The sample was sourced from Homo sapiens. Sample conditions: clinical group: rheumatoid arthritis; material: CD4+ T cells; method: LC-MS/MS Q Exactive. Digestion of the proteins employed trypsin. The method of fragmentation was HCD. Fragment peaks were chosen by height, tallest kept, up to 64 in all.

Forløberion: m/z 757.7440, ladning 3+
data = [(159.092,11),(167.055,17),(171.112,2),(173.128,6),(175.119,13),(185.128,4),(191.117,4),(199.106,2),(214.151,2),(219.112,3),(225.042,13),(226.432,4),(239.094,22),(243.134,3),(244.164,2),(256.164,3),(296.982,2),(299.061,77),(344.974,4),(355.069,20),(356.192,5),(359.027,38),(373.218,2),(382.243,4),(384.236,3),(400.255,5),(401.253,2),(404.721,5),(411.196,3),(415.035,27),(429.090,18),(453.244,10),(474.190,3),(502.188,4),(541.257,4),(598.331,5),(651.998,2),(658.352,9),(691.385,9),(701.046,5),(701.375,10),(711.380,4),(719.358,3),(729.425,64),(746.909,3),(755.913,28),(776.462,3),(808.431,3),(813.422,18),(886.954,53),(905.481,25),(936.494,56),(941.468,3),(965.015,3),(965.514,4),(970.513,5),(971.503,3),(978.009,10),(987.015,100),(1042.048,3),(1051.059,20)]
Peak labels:
m/z 171.112: b2
m/z 175.119: y1
m/z 185.128: internal AI
m/z 199.106: internal PT
m/z 356.192: y3-NH3
m/z 373.218: y3
m/z 382.243: b4-H2O
m/z 400.255: b4
m/z 598.331: y5
m/z 691.385: y12(2+)
m/z 701.046: y18(3+)
m/z 701.375: y18(3+)+i
m/z 746.909: y13-H2O(2+)
m/z 755.913: y13(2+)
m/z 813.422: y14(2+)
m/z 886.954: y15(2+)
m/z 936.494: y16(2+)
m/z 970.513: y8
m/z 978.009: y17-H2O(2+)
m/z 987.015: y17(2+)
m/z 1042.048: y18-H2O(2+)
m/z 1051.059: y18(2+)
Sequence: GLKTVFDEAIRAVLC[Carbamidomethyl]PQPTR
ID confidence: 0.99
Molecular formula: C100H167N29O29S | Mass error: -4.6 ppm | Bond coverage: 11 of 19 | From protein: Ras-related C3 botulinum toxin substrate 2 (RAC2, P15153) | Taxon: Homo sapiens | Order not fixed by the main ion series: G1-L2, A9-A12, V13-C15, P16-Q17, P18-T19